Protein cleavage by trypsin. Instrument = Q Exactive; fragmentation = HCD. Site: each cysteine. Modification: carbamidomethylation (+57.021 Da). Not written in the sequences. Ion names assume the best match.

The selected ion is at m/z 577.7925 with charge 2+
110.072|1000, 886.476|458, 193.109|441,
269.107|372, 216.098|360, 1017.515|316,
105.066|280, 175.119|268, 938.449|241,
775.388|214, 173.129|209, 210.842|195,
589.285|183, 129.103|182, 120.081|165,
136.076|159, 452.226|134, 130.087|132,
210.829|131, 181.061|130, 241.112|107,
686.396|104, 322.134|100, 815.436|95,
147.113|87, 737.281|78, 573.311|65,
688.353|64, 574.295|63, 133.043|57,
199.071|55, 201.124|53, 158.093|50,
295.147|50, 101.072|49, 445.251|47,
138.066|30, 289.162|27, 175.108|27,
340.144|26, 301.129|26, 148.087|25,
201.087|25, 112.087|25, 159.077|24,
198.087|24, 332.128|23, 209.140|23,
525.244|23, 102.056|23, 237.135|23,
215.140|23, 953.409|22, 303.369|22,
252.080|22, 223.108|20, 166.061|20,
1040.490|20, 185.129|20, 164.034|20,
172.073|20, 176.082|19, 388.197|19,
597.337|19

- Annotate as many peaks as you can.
  y1 = 175.119, y4 = 445.251, y5 = 573.311, y6 = 686.396, y7 = 815.436, y8 = 886.476, y9 = 1017.515, b2 = 269.107, b3 = 340.144, y1-NH3 = 158.093, b3-H2O = 322.134, a2 = 241.112, internal GN = 172.073, internal AE = 201.087, internal MAE = 332.128, imm. Q = 101.072, imm. E = 102.056, imm. H = 110.072, imm. R-NH3 = 112.087

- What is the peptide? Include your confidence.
  HMAEIQGNVR
How sure: 0.99

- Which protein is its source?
  Centrosomal protein of 135 kDa (A0A1I8HFE0), residues 725 to 734; the same sequence is also encoded elsewhere (other genes: 13).

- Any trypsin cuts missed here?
  None were missed.